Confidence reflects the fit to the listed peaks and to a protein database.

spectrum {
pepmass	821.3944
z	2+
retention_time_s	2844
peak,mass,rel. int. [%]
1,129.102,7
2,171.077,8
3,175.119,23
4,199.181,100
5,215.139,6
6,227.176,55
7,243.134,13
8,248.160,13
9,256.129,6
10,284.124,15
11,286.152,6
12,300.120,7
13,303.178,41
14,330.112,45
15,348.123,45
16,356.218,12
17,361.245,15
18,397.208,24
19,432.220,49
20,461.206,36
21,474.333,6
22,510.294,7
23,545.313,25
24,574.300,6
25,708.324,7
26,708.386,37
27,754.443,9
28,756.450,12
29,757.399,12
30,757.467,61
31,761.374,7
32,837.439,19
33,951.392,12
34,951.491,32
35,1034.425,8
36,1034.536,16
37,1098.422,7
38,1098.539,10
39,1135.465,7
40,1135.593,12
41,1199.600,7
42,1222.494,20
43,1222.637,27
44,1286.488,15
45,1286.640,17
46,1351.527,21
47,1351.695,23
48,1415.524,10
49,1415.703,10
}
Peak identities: 175.119 [y1+] | 199.181 [a2+] | 227.176 [b2+] | 286.152 [y2-NH3+] | 303.178 [y2+] | 356.218 [b3+] | 432.220 [y3+]
Proposed sequence: LLESTM[+15.9949]NEYIEQR (confidence 0.99)
PTMs: oxidation on M6
Formula: C69H112N18O26S
Explained intensity: 29%
Measured neutral mass: 1640.774 Da

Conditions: Taxonomy: Homo sapiens. Recorded for this sample: clinical group: histologically normal; time: adult; material: frontal cortex; extract: basic reversed-phase peptide fractionation; method: basic reversed-phase fractionation, LTQ Orbitrap Elite; fraction: 16. Tandem mass spectra were obtained by HCD.